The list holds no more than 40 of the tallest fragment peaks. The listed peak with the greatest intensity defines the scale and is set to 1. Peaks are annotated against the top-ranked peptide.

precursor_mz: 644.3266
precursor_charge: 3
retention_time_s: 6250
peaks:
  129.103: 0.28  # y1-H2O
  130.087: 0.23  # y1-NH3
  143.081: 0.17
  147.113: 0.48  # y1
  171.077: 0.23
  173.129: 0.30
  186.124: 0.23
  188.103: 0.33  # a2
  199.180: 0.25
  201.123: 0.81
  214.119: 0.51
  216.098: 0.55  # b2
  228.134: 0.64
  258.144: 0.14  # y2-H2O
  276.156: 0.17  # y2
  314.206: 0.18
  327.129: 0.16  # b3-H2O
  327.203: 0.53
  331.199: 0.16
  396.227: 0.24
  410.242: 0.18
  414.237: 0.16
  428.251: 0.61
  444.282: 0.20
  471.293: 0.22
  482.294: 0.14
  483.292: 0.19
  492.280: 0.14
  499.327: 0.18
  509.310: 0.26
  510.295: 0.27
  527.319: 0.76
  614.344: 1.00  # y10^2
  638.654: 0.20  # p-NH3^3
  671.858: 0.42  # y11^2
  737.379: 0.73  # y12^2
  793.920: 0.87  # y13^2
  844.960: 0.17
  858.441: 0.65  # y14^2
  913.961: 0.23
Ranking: {"NTELMDLRQQNQALEK": "fairly high"}
Precursor error: +0.1 ppm | Bonds covered: 7 of 15 | Source protein: A-kinase anchor protein 9 (AKAP9, Q99996) | Taxon: Homo sapiens

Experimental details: Sample species: Homo sapiens. Experimental condition: material: colorectal tissue, microdissected cells (FFPE); clinical group: adenoma. The protease here was trypsin. Which fragmentation method? HCD.